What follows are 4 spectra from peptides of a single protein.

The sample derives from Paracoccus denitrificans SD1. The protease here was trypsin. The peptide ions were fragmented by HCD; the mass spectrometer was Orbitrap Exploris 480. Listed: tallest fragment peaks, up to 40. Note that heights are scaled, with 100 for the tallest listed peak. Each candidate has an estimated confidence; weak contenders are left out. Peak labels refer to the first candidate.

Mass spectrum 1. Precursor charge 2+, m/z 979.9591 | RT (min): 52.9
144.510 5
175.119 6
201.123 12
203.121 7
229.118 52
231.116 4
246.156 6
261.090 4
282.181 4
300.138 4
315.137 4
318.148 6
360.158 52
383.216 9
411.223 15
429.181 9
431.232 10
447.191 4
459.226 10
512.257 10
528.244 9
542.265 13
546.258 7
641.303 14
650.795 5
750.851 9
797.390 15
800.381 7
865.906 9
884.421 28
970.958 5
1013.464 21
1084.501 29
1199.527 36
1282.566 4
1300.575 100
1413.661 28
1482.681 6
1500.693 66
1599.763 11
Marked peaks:
175.12  y1
201.12  a2
203.12  MV-28 internal
229.12  b2
231.12  MV internal
246.16  y2
261.09  EM internal
300.14  MVS-18 internal
318.15  MVS internal
360.16  b3
383.22  y3
431.23  a4
447.19  EMVS internal
459.23  b4
512.26  y4
528.24  b5-18
546.26  b5
641.30  y5
650.80  y12^2
750.85  y14^2
797.39  y7
800.38  y15^2
865.91  y16^2
884.42  y8
970.96  parent-18^2
1013.46  y9
1084.50  y10
1199.53  y11
1282.57  y12-18
1300.58  y12
1413.66  y13
1482.68  y14-18
1500.69  y14
1599.76  y15
Likeliest peptide: VEMVSITDAESGVEEHAR
How sure: almost certain, 99%

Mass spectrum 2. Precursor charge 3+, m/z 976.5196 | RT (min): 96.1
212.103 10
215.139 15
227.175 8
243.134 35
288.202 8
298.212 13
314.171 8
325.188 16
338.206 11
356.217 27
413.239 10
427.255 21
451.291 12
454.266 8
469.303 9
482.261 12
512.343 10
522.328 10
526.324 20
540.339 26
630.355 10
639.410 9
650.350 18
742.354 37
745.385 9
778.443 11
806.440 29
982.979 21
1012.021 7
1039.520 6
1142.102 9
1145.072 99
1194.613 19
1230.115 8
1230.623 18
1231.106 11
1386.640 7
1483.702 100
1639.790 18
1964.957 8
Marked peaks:
212.10  PN internal
215.14  a2
227.18  LL internal
243.13  b2
288.20  y2
298.21  LLA internal
325.19  PNL internal
338.21  b3-18
356.22  b3
451.29  b4-18
469.30  b4
482.26  PLDGV internal
512.34  a5
522.33  b5-18
540.34  b5
630.36  y5
639.41  b6
650.35  PNLPLD internal
742.35  y13^2
745.39  y6
982.98  y18^2
1039.52  y19^2
1145.07  y21^2
1194.61  y22^2
1230.12  y23^2
1230.62  y23^2 M+1
1386.64  y12
1483.70  y13
1639.79  y15
1964.96  y18
Likeliest peptide: ELLLAVPNLPLDGVPPGKDEDDNVEIR
How sure: almost certain, 99%

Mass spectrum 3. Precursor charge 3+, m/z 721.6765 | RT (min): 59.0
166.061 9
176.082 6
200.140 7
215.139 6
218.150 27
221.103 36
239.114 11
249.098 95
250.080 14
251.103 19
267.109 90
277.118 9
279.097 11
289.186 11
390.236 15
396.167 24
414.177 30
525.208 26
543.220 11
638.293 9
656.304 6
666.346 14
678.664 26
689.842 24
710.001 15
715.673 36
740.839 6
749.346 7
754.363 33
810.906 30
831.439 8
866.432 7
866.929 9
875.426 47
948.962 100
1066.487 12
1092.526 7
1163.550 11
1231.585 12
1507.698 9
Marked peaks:
200.14  y2-18
218.15  y2
239.11  a2
249.10  b2-18
267.11  b2
277.12  FE internal
289.19  y3
390.24  y4
396.17  b3-18
414.18  b3
525.21  b4-18
543.22  b4
638.29  b5-18
656.30  b5
666.35  y6
678.66  y18^3
689.84  y13^2
715.67  parent-18^3
749.35  b13^2
754.36  y14^2
810.91  y15^2
875.43  y16^2
948.96  y17^2
1066.49  y10
Likeliest peptide: EHFEIEGVRPGMDFETAAK
How sure: almost certain, 99%

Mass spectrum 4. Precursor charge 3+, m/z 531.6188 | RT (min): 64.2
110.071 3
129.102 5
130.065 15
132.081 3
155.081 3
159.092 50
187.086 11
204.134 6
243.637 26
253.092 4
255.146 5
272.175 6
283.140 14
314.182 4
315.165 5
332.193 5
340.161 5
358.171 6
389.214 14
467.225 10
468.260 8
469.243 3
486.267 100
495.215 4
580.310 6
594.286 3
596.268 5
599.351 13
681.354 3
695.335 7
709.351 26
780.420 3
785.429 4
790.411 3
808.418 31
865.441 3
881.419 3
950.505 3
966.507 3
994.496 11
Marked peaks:
110.07  imm. H
129.10  y1-18
155.08  PG internal
159.09  imm. W
204.13  y2
243.64  y5^2
253.09  HD internal
283.14  PGQ internal
314.18  y3-18
315.17  y3-17
332.19  y3
340.16  PGQG internal
389.21  y4
467.23  b4
469.24  y5-17
486.27  y5
495.22  HDLE internal
580.31  b5
599.35  y6
681.35  a6
709.35  b6
780.42  a7
785.43  y7
790.41  b7-18
808.42  b7
966.51  a8
994.50  b8
Likeliest peptide: ITHDLEVWLPGQGK
How sure: almost certain, 99%

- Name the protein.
  Serine--tRNA ligase (serS, A1B4S2).

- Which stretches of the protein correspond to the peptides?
  ELLLAVPNLPLDGVPPGKDEDDNVEIR (100-126), EHFEIEGVRPGMDFETAAK (140-158), VEMVSITDAESGVEEHAR (284-301), ITHDLEVWLPGQGK (333-346).

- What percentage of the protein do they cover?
  Covered: 78 of 430 residues = 18%.